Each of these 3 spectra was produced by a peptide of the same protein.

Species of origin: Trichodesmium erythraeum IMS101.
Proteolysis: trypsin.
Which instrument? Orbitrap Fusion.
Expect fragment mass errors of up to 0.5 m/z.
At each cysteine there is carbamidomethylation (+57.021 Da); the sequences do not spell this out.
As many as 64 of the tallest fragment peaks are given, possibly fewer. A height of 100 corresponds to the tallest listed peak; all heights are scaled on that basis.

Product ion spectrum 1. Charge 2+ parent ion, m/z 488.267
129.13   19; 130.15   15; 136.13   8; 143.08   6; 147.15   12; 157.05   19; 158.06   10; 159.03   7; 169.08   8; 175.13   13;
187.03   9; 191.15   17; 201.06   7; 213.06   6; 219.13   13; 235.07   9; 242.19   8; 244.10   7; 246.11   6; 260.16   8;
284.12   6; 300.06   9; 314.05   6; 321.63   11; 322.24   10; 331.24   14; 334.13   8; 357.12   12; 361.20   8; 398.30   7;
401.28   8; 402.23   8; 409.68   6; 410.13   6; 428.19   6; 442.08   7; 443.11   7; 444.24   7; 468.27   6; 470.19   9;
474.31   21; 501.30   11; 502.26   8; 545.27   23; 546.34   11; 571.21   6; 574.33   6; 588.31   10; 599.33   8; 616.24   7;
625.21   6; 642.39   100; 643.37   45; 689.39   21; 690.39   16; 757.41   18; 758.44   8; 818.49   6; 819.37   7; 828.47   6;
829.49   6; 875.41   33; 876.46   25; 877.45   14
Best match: FADPALSVR (99%)
Matched peaks:
| m/z | ion |
|---|---|
| 157.05 | y1-H2O |
| 175.13 | y1 |
| 191.15 | a2 |
| 201.06 | b2-H2O |
| 219.13 | b2 |
| 321.63 | y6^2+ |
| 334.13 | b3 |
| 361.20 | y3 |
| 474.31 | y4 |
| 502.26 | b5 |
| 545.27 | y5 |
| 546.34 | y5 isotope |
| 642.39 | y6 |
| 643.37 | y6 isotope |
| 757.41 | y7 |
| 758.44 | y7 isotope |
| 828.47 | y8 |

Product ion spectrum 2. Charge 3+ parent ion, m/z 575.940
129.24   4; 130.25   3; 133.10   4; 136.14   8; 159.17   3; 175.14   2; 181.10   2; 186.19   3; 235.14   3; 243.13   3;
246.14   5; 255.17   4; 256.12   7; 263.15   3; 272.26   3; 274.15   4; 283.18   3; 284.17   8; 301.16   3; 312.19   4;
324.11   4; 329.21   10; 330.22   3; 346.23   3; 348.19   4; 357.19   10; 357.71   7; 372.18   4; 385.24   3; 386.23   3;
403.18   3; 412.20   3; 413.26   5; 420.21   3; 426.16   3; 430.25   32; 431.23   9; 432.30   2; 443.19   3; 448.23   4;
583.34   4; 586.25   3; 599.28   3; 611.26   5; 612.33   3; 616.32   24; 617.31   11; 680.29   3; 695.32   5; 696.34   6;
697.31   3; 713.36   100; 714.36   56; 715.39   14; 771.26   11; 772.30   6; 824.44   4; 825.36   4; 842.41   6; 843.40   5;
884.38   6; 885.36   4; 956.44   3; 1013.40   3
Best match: GKDFYCLEPWTGPR (99%)
Matched peaks:
| m/z | ion |
|---|---|
| 136.14 | immonium Y |
| 159.17 | immonium W |
| 175.14 | y1 |
| 186.19 | b2 |
| 255.17 | y2-NH3 |
| 272.26 | y2 |
| 283.18 | b3-H2O |
| 284.17 | b3-NH3 |
| 301.16 | b3 |
| 312.19 | y3-NH3 |
| 329.21 | y3 |
| 357.19 | y6^2+ |
| 412.20 | y4-H2O |
| 430.25 | y4 |
| 448.23 | b4 |
| 599.28 | y5-NH3 |
| 611.26 | b5 |
| 616.32 | y5 |
| 617.31 | y5 isotope |
| 695.32 | y6-H2O |
| 696.34 | y6-NH3 |
| 697.31 | y6-NH3 isotope |
| 713.36 | y6 |
| 714.36 | y6 isotope |
| 771.26 | b6 |
| 772.30 | b6 isotope |
| 824.44 | y7-H2O |
| 842.41 | y7 |
| 884.38 | b7 |
| 885.36 | b7 isotope |
| 1013.40 | b8 |

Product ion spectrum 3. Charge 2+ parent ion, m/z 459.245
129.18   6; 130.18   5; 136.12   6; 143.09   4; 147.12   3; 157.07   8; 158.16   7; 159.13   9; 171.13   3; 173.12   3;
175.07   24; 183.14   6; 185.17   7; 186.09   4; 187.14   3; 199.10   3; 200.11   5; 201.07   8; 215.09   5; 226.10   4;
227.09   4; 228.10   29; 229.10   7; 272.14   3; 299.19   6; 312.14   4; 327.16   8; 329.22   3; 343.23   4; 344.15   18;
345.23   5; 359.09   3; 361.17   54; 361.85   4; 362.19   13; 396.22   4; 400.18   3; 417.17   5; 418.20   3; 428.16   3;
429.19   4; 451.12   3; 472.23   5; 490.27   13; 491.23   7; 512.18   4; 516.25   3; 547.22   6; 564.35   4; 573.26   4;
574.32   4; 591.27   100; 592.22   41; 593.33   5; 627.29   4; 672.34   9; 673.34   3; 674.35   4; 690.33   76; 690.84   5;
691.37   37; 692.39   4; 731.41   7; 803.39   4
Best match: GGIVTEWR (99%)
Matched peaks:
| m/z | ion |
|---|---|
| 157.07 | y1-H2O |
| 159.13 | immonium W |
| 175.07 | y1 |
| 200.11 | a3 |
| 228.10 | b3 |
| 299.19 | a4 |
| 327.16 | b4 |
| 344.15 | y2-NH3 |
| 361.17 | y2 |
| 428.16 | b5 |
| 472.23 | y3-H2O |
| 490.27 | y3 |
| 573.26 | y4-H2O |
| 591.27 | y4 |
| 592.22 | y4 isotope |
| 672.34 | y5-H2O |
| 690.33 | y5 |
| 803.39 | y6 |

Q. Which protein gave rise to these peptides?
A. Aldose 1-epimerase (Tery_3963, Q10XN6).

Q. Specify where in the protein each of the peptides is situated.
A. GGIVTEWR (29-36), FADPALSVR (50-58), GKDFYCLEPWTGPR (244-257).

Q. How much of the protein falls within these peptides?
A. 11% of the protein: 31 of 286 residues.